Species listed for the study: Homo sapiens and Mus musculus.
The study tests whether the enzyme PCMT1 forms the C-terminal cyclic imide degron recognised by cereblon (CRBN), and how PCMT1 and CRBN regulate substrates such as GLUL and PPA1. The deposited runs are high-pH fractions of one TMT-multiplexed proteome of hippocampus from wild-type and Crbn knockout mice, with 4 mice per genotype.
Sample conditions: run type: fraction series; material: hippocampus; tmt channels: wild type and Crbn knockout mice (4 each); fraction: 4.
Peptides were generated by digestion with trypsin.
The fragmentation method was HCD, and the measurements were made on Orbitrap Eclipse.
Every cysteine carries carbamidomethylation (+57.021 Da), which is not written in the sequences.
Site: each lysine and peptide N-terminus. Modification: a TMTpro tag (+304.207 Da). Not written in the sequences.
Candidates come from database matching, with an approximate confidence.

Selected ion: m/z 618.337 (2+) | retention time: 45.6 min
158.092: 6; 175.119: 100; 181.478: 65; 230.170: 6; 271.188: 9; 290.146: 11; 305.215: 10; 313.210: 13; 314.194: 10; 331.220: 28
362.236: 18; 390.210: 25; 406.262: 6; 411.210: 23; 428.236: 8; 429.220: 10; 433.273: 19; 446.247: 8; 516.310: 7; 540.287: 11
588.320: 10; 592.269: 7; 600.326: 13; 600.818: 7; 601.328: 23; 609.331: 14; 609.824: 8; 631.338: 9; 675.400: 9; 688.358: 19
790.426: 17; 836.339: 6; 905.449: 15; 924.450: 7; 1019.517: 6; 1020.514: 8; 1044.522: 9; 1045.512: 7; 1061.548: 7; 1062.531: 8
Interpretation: QLEDDRR
Probability correct: 98%
Modified residues: only the fixed ones; Theoretical neutral mass: 1234.6591 Da; Backbone bonds with an ion: 5 of 6; Species: Mus musculus; Precursor neutral mass: 1234.659 Da; Stretches of unproven order: L2-E3
Explained peaks: 158.092 -> y1-NH3, 175.119 -> y1, 305.215 -> whole tag, 313.210 -> y2-H2O, 314.194 -> y2-NH3, 331.220 -> y2, 428.236 -> y3-H2O, 429.220 -> y3-NH3, 433.273 -> b1, 446.247 -> y3, 609.331 -> prec-H2O^2+, 609.824 -> prec-NH3^2+, 675.400 -> b3, 790.426 -> b4, 905.449 -> b5, 1044.522 -> b6-NH3, 1061.548 -> b6